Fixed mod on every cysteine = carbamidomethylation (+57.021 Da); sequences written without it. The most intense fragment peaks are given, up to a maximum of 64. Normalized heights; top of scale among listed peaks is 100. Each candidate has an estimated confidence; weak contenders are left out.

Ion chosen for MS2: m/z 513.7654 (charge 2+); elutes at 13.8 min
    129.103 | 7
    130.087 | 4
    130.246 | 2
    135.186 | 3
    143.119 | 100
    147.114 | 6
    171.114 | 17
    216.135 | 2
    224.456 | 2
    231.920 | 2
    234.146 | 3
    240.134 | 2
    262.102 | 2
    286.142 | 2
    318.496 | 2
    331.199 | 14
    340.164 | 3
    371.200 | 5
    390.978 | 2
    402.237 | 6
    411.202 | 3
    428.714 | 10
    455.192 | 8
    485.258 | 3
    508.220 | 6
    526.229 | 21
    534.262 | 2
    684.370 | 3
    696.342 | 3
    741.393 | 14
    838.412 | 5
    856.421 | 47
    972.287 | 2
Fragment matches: y1 = 147.114 | y2 = 234.146 | y3 = 331.199 | y4 = 402.237 | y7 = 684.370 | y8 = 741.393 | y8^2 = 371.200 | y9 = 856.421 | y9^2 = 428.714 | y10^2 = 485.258 | b2 = 171.114 | b3 = 286.142 | b8 = 696.342 | y1-H2O = 129.103 | y1-NH3 = 130.087 | y2-H2O = 216.135 | y9-H2O = 838.412 | a2 = 143.119 | int. GN(-nh3)GK = 340.164
Putative peptide: GIDGN(-nh3)GKAPSK
Confidence: fair
Neutral mass: 1025.516 Da

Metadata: Proteolysis was carried out with trypsin. The spectra come from Orbitrap Exploris 480, and fragmentation was by HCD.